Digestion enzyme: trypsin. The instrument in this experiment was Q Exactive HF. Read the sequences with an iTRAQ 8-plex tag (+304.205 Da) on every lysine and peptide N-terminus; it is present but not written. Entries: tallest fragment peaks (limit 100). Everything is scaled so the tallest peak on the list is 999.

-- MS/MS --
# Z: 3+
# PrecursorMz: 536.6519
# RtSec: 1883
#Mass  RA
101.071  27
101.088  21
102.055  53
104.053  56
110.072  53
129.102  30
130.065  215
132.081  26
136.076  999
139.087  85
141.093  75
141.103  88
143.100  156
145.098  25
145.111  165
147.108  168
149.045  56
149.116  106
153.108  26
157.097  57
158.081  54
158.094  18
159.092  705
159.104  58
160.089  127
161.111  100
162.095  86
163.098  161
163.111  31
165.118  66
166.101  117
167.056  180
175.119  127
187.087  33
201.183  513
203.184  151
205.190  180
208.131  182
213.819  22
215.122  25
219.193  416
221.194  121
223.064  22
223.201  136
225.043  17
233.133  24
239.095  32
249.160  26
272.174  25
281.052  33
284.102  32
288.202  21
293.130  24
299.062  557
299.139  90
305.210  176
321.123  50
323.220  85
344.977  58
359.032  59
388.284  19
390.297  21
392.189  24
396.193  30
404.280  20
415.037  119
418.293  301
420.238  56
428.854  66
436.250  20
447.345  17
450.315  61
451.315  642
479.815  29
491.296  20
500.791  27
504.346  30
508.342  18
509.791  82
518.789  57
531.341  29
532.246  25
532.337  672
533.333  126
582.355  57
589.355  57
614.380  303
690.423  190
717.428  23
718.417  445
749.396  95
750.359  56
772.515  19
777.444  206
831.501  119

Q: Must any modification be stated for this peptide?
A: No, there is none to report.

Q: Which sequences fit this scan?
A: LNWIYYK [99%]

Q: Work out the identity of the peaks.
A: 136.076 is imm Y, 159.092 is imm W, 305.210 is tag ion, 390.297 is a1, 418.293 is b1, 451.315 is y1, 504.346 is a2, 532.337 is b2, 614.380 is y2, 690.423 is a3, 718.417 is b3, 777.444 is y3, 831.501 is b4